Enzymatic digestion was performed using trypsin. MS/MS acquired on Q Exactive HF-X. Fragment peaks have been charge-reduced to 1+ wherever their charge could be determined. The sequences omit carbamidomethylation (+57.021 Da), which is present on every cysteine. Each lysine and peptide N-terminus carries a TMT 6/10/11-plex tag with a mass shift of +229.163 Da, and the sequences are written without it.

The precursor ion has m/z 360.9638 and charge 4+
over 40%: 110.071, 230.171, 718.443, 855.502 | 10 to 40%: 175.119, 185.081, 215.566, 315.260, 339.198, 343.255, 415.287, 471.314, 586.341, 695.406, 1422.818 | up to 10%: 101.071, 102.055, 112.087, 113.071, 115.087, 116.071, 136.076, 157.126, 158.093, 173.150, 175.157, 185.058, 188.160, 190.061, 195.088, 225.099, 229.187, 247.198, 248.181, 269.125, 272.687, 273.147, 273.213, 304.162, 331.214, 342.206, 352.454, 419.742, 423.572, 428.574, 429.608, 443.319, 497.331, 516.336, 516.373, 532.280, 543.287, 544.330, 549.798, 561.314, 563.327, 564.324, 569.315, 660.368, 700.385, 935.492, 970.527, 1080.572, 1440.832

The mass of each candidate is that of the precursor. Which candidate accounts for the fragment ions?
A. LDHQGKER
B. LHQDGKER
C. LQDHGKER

(C)
Matched b and y fragment ions: 6 for A, 6 for B and 10 for C.

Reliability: almost certain
Marked peaks: 101.071 imm. Q; 102.055 imm. E; 110.071 imm. H; 112.087 imm. R-NH3; 158.093 y1-NH3; 175.119 y1; 195.088 internal HG; 230.171 tag ion; 304.162 y2; 315.260 a1; 331.214 y3^2+; 343.255 b1; 415.287 internal GK; 419.742 y5-NH3^2+; 443.319 a2; 471.314 b2; 544.330 internal GKE; 549.798 y7^2+; 569.315 b3-NH3; 586.341 b3; 718.443 y4; 855.502 y5; 970.527 y6; 1080.572 y7-H2O; 1440.832 parent